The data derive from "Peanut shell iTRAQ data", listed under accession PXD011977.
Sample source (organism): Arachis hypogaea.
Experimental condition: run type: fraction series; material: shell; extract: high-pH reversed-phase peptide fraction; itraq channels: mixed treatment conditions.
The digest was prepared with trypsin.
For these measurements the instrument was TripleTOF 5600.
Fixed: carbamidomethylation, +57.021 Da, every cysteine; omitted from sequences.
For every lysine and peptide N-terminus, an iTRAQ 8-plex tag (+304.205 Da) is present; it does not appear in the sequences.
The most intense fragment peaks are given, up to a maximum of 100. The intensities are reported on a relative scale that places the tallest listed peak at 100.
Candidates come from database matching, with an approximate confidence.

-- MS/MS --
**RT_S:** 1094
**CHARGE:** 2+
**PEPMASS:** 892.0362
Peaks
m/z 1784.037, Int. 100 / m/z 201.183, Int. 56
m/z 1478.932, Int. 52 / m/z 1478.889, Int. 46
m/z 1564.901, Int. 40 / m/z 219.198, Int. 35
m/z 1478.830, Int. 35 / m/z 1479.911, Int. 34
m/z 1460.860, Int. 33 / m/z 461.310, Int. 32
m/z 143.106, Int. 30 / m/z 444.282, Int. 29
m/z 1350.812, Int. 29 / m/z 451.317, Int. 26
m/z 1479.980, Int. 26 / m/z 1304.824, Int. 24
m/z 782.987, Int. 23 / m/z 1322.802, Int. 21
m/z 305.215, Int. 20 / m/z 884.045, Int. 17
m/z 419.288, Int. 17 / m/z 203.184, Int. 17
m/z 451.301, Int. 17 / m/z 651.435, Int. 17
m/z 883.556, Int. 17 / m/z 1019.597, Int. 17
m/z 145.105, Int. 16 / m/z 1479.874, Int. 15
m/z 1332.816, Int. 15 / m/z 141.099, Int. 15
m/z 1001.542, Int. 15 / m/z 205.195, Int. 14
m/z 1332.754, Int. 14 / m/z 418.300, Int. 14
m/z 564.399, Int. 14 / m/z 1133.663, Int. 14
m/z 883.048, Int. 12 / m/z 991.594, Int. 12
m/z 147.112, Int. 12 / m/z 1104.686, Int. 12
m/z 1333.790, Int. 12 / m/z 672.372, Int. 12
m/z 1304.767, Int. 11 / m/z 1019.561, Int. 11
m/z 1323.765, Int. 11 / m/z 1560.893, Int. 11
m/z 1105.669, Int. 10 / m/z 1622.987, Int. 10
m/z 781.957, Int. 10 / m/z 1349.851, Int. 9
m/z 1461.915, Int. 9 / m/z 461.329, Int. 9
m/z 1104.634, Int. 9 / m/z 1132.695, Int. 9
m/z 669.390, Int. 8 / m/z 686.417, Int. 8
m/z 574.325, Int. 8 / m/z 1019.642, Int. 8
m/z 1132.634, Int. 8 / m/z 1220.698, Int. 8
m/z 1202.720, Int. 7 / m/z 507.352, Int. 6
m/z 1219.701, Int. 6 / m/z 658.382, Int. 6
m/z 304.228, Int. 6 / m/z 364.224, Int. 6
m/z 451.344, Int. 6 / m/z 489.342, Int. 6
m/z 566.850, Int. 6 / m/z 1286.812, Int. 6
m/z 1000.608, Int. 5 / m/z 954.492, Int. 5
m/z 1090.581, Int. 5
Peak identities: {"y1": 451.32, "y2": 564.40, "y3": 651.44, "y9": 1322.80, "b1": 461.31, "b3": 686.42, "b6": 1019.60, "b7": 1132.70, "b7++": 566.85, "b8": 1219.70, "b9": 1332.82, "y9-H2O": 1304.77, "b3-NH3": 669.39, "b8-NH3": 1202.72, "b9-NH3++": 658.38, "a6": 991.59, "a7": 1104.69, "precursor-H2O++": 883.05, "precursor-NH3++": 883.56, "cleaved tag": 305.22, "precursor-NH3++ iso1": 884.05, "b8 iso1": 1220.70}
Proposed sequence: RPQGLYISLK
Conf.: high
PTMs: only the fixed ones
Elemental formula: C68[13C]14H139N21[15N]2O20
Precursor error: -22.3 ppm
Matched intensity: 24%
Bond coverage: 6 of 9
Observed mass: 1782.058 Da
Residues whose order the peaks leave open: P2-Q3, G4-Y6